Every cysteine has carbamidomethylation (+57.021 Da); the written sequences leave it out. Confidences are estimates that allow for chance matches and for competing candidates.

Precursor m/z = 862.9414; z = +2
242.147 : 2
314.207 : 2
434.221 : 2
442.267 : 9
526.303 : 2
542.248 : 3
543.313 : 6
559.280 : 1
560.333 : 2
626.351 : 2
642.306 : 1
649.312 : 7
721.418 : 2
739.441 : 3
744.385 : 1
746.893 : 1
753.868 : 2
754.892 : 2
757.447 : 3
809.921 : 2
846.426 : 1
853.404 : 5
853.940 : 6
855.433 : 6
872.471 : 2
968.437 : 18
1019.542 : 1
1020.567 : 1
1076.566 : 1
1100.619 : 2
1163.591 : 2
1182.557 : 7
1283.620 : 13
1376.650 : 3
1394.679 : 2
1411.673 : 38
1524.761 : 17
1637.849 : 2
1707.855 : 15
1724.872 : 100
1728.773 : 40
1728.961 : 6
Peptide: SLIQTK(hib)DFGSQEASK
Confidence: 90%
Mods: hydroxyisobutyrylation on K6; Share of listed intensity explained: 74%; Protein: von Willebrand factor A domain-containing protein 5A (Vwa5a, Q99KC8); Organism: Mus musculus
Assigned peaks:
242.147 : 2 n/a
314.207 : 2 b(3)
434.221 : 2 y(4)
442.267 : 9 b(4)
526.303 : 2 n/a
542.248 : 3 n/a
543.313 : 6 b(5)
559.280 : 1 n/a
560.333 : 2 n/a
626.351 : 2 n/a
642.306 : 1 y(11)^2+
649.312 : 7 y(6)
721.418 : 2 n/a
739.441 : 3 b(6)-H2O
744.385 : 1 n/a
746.893 : 1 n/a
753.868 : 2 y(13)-H2O^2+
754.892 : 2 n/a
757.447 : 3 b(6)
809.921 : 2 n/a
846.426 : 1 n/a
853.404 : 5 y(8)
853.940 : 6 prec-H2O^2+
855.433 : 6 b(7)-NH3
872.471 : 2 b(7)
968.437 : 18 y(9)
1019.542 : 1 b(8)
1020.567 : 1 n/a
1076.566 : 1 b(9)
1100.619 : 2 n/a
1163.591 : 2 b(10)
1182.557 : 7 y(10)
1283.620 : 13 y(11)
1376.650 : 3 n/a
1394.679 : 2 n/a
1411.673 : 38 y(12)
1524.761 : 17 y(13)
1637.849 : 2 y(14)
1707.855 : 15 n/a
1724.872 : 100 prec
1728.773 : 40 n/a
1728.961 : 6 n/a

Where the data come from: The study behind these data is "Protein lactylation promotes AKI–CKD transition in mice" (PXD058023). The sample derives from Mus musculus. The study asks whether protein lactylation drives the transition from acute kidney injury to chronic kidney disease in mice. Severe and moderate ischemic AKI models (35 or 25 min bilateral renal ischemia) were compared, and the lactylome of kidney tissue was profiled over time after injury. Digestion enzyme: trypsin. Mass spectrometer used: timsTOF Pro. Multiply charged fragments may be listed at their singly charged m/z, since the data were charge-deconvoluted.